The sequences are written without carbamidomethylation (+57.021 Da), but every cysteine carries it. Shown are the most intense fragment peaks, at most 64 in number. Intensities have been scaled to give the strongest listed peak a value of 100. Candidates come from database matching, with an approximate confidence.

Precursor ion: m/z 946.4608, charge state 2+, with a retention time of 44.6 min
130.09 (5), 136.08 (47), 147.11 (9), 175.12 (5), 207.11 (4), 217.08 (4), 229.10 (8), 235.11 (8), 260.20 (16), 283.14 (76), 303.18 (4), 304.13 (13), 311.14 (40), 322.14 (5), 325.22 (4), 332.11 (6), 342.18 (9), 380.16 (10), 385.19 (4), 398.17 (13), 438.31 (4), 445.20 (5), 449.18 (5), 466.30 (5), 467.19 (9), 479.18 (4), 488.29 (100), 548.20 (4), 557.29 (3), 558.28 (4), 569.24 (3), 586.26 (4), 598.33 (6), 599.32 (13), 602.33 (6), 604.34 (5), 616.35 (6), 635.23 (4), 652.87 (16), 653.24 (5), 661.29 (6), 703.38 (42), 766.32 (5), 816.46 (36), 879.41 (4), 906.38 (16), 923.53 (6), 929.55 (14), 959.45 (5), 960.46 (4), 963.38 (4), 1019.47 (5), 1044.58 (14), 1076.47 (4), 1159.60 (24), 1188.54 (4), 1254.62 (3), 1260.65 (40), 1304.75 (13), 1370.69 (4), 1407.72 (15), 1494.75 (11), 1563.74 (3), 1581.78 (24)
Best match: YFSSFTDDIISQPMLK
Reliability: confident
Competing matches: nothing close
Formula: C87H130N18O27S; Calculated monoisotopic mass: 1890.9074 Da; Mass error: -0.2 ppm; Matched intensity: 78%; From protein: Mitochondrial import receptor subunit TOM70 (TOMM70, O94826); Residues: 260-275; Observed mass: 1890.907 Da; Stretches of unproven order: Y1-F2, P13-M14
Matched peaks: 130.09: y1-NH3, 136.08: imm(Y), 147.11: y1, 207.11: internal FS-CO, 217.08: internal TD, 229.10: internal PM, 235.11: internal FS, 260.20: y2, 283.14: a2, 304.13: internal FSS-H2O, 311.14: b2, 322.14: internal FSS, 332.11: internal TDD, 342.18: internal PML, 380.16: b3-H2O, 398.17: b3, 467.19: b4-H2O, 479.18: internal FTDD, 488.29: y4, 599.32: y5-NH3, 616.35: y5, 703.38: y6, 816.46: y7, 929.55: y8, 963.38: b8, 1044.58: y9, 1159.60: y10, 1260.65: y11, 1407.72: y12, 1494.75: y13, 1581.78: y14

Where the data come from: Sample: Homo sapiens. The sample: run type: fraction series; strain: Hep3B; material: cells; health: hepatocellular carcinoma; method: Q Exactive, data-dependent LC-MS/MS; fraction: fraction 13. Fragmented using HCD.